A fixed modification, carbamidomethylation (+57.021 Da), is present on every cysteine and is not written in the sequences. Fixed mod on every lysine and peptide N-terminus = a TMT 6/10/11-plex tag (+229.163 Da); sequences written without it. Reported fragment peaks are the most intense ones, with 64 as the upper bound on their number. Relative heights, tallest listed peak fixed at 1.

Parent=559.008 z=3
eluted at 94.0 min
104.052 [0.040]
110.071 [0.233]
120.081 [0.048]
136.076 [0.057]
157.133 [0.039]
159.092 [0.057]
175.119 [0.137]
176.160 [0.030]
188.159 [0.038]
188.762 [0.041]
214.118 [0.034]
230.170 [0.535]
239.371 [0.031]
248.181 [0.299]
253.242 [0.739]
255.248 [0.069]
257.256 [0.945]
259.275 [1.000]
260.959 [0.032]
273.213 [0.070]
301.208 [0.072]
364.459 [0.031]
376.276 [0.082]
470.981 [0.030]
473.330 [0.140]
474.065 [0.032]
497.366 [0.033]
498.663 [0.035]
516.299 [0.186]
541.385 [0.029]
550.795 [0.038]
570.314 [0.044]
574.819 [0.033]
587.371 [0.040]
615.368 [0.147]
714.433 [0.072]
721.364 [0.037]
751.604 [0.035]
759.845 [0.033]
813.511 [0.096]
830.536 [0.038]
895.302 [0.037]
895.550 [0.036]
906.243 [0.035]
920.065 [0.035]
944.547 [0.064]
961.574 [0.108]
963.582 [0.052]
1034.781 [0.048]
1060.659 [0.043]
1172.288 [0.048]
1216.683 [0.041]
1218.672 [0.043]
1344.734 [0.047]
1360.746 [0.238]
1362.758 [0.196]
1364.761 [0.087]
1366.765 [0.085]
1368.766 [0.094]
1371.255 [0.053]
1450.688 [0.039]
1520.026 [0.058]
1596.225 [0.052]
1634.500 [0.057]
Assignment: ATNVVMGQLKR
Match probability: 90%
Alternative assignments: none
Molecular formula: C67[13C]8H133N19[15N]2O19S
Precursor neutral mass: 1674.002 Da
Interpreted peaks: {"y1+": 175.119, "y5+": 830.536, "y6+": 961.574, "y7+": 1060.659, "b1+": 301.208, "b3+": 516.299, "b4+": 615.368, "b5+": 714.433, "y5-NH3+": 813.511, "y6-NH3+": 944.547, "a1+": 273.213, "a4+": 587.371, "imm(M)": 104.052, "whole tag": 230.170}

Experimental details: Taxon: Mytilus galloprovincialis. Recorded for this sample: run type: fraction series; material: gills; mixed conditions: control, solvent control (acetone) and TDCPP 10 µg/L at 7 and 28 days; extract: high pH reversed-phase peptide fraction; fraction: fraction 8. enzyme=trypsin. The instrument was LTQ Orbitrap Elite.